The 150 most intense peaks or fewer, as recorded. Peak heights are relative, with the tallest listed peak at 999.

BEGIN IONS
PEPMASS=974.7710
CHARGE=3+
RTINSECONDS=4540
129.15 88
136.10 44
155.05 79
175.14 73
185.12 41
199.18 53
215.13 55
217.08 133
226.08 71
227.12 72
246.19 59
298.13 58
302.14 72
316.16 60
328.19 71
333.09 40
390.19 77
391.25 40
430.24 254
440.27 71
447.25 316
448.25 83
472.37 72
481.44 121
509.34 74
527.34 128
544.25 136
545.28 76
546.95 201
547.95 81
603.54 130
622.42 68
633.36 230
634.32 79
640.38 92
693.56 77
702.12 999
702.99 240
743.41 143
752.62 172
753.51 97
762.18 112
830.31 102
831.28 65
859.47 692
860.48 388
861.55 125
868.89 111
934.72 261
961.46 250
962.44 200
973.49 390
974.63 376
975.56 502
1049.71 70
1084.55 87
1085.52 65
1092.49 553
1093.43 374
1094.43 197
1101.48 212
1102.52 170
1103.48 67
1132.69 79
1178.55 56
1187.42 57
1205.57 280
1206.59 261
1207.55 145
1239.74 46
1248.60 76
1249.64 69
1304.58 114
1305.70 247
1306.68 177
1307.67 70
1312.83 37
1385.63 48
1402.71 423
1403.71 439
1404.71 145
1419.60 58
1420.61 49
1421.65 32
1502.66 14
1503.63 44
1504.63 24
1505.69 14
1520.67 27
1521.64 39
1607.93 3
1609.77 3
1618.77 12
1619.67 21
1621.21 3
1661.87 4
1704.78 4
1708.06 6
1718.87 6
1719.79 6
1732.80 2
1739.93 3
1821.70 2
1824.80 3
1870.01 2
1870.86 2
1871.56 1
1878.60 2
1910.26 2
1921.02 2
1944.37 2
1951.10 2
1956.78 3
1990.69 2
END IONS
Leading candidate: SSQHSLCSMMIVDTPGFQNPEWGGSAR, probability 99%
Molecular formula: C123H188N36O41S3; Calculated monoisotopic mass: 2921.2895 Da; Share of listed intensity explained: 63%; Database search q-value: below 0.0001; Source protein: Unconventional myosin-XVIIIa (Myo18a, Q9JMH9); Position in protein: 775-801; Precursor neutral mass: 2921.291 Da; Stretches of unproven order: S1-H4, Q18-N19, P20-E21, G24-S25, A26-R27
Explained peaks:
246.19	y2
390.19	y4
447.25	y5
633.36	y6
859.47	y8
1101.48	y10
1248.60	y11
1305.70	y12
1402.71	y13
702.12	y13^2
752.62	y14^2
1618.77	y15
440.27	b4
527.34	b5
640.38	b6
743.41	b7
830.31	b8
961.46	b9
481.44	b9^2
1092.49	b10
546.95	b10^2
1205.57	b11
603.54	b11^2
1304.58	b12
1419.60	b13
1520.67	b14
316.16	y3-NH3
1084.55	y10-NH3
1385.63	y13-NH3
509.34	b5-H2O
622.42	b6-H2O
430.24	y5-NH3 or y8^2
448.25	y5 M+1
634.32	y6 M+1
831.28	b8 M+1
860.48	y8 M+1
1085.52	y10-NH3 M+1
1093.43	b10 M+1
1102.52	y10 M+1
1206.59	b11 M+1
1249.64	y11 M+1
1306.68	y12 M+1
1403.71	y13 M+1
1420.61	b13 M+1

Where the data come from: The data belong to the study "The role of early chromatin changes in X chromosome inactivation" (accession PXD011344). Sampled organism(s): Mus musculus. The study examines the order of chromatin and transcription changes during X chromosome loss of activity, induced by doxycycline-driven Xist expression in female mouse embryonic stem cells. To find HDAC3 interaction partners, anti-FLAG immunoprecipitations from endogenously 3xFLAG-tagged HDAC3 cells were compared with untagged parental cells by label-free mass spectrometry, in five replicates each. Experimental condition: strain: TX1072 female embryonic stem cell line or derived clone; material: embryonic stem cell nuclear extract; extract: anti-FLAG immunoprecipitation, on-bead digest. The enzyme used for digestion was trypsin. Peptides were fragmented with HCD and the spectra were recorded on Orbitrap Fusion. MS2 resolution: low (0.5 m/z tolerance).